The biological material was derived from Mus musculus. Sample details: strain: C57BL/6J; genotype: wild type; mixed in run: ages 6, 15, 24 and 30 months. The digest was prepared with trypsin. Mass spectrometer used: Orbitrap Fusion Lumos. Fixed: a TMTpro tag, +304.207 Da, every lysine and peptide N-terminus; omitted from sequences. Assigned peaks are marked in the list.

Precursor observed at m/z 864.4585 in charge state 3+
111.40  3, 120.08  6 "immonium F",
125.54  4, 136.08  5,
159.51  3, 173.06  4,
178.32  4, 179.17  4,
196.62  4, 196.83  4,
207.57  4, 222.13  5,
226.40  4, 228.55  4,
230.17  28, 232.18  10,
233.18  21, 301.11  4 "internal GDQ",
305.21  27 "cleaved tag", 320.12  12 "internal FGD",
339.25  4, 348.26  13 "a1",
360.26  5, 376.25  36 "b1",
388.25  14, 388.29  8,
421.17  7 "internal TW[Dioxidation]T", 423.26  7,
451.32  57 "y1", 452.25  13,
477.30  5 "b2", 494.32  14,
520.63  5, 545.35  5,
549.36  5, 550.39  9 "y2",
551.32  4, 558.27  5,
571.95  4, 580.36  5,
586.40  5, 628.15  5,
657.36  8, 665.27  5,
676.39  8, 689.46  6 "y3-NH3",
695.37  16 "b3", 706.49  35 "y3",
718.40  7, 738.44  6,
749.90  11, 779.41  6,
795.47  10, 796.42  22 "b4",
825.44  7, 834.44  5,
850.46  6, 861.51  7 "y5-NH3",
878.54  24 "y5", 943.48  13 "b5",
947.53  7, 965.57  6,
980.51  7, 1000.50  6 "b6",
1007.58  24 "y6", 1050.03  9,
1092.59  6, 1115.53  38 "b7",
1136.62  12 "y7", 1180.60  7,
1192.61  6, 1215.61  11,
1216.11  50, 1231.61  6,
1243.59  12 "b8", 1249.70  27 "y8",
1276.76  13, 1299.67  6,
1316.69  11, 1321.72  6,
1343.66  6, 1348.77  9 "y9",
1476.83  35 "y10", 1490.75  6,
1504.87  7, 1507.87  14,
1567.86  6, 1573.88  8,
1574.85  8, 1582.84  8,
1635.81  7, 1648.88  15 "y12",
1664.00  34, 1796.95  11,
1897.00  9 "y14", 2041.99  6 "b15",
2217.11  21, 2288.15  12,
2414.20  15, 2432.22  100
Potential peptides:
  ATW[Dioxidation]TFGDQVLEEGDRVK | very likely
PTMs: dioxidation on W3
Elemental formula: C102[13C]14H181N25[15N]4O37
Theoretical neutral mass: 2590.3524 Da
Precursor error: +0.5 ppm
Share of listed intensity explained: 41%
Bond coverage: 15 of 16
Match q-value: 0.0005
Taxon: Mus musculus
Residues whose order the peaks leave open: G13-D14